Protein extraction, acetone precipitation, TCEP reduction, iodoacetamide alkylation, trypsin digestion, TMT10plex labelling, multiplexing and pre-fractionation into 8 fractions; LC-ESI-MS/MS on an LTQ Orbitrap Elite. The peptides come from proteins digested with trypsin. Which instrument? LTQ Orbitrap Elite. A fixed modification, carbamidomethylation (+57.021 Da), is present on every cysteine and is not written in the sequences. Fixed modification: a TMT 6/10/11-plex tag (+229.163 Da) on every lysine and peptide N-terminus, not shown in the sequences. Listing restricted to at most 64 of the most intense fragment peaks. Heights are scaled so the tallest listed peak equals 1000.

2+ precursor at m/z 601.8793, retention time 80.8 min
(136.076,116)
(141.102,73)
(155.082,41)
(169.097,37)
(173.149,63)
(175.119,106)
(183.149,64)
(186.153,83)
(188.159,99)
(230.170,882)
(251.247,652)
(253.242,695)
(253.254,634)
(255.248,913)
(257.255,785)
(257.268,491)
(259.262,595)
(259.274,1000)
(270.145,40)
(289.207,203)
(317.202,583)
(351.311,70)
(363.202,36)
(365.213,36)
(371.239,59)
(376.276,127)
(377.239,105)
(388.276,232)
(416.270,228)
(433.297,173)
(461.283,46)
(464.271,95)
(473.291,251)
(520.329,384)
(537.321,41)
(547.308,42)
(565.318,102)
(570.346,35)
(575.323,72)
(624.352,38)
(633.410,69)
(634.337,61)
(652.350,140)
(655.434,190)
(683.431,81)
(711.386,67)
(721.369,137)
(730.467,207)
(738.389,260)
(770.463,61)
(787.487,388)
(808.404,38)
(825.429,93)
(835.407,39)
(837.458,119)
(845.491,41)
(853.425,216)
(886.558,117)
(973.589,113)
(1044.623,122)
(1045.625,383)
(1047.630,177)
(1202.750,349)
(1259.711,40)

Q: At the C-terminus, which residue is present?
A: That is lysine (K).

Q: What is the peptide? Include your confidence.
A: SVGPISGK - 0.99

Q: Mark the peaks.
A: cleaved tag = 230.170, a1 = 289.207, b1 = 317.202, y1 = 376.276, a2 = 388.276, b2 = 416.270, y2 = 433.297, b3 = 473.291, y3 = 520.329, b4 = 570.346, y4 = 633.410, a5 = 655.434, b5 = 683.431, y5 = 730.467, b6 = 770.463, y6 = 787.487, y7 = 886.558, precursor = 1202.750

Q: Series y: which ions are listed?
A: y1, y2, y3, y4, y5, y6 and y7.

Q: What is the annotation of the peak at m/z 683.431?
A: The peak at m/z 683.431 is b5: the first 5 residues (SVGPI), charge 1+.